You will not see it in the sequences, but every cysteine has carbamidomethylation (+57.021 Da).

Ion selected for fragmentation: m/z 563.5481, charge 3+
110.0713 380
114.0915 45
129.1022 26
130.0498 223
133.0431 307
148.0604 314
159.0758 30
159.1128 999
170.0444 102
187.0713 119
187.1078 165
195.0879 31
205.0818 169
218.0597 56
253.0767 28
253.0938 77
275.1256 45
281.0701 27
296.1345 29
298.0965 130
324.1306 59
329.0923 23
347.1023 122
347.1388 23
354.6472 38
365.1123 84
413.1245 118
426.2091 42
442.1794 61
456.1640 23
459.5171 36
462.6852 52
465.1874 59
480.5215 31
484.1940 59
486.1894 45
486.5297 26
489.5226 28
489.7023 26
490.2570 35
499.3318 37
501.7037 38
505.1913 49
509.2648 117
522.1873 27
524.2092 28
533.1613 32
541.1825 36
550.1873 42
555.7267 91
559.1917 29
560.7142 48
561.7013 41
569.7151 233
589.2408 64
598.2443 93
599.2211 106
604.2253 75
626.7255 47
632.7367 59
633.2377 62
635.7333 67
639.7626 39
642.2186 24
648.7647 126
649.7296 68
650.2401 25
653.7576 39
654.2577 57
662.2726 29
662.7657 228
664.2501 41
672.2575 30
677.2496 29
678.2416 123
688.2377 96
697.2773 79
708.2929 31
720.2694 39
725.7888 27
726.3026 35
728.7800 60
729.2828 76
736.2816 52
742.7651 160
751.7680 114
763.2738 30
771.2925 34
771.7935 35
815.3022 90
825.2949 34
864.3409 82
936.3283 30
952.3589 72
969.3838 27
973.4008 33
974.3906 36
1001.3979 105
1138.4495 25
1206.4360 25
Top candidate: SVCHDHQHHGECGE (99%)
Mods: only the fixed ones
Monoisotopic mass: 1687.6216 Da
Error: +0.5 ppm
Bonds covered: 12 of 13
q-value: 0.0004
Measured neutral mass: 1687.622 Da
Termini: one end was not made by the enzyme
Order not shown by the fragments: S1-V2
Interpreted peaks:
110.0713	immonium H
130.0498	y1-H2O+
133.0431	immonium C(cam)
148.0604	y1+
159.1128	a2+
187.0713	y2-H2O+
187.1078	b2+
195.0879	HG internal
205.0818	y2+
218.0597	CG internal
253.0938	HD internal
275.1256	HH internal
298.0965	CH internal
324.1306	HGE internal
347.1023	y3-H2O+
347.1388	b3+
365.1123	y3+
413.1245	CHD internal
484.1940	b4+
533.1613	y5-H2O+
589.2408	b10-H2O++
598.2443	b10++
599.2211	b5+
653.7576	b11-H2O++
654.2577	b11-NH3++
662.7657	b11++
688.2377	y6+
708.2929	a6+
736.2816	b6+
742.7651	y12-H2O++
751.7680	y12++
771.2925	b13++
771.7935	b13++ iso1
825.2949	y7+
864.3409	b7+
936.3283	y8-NH3+
973.4008	a8+
1001.3979	b8+
1138.4495	b9+

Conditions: For digestion, trypsin was used. Fragmentation by HCD; spectra measured on Orbitrap Exploris 480.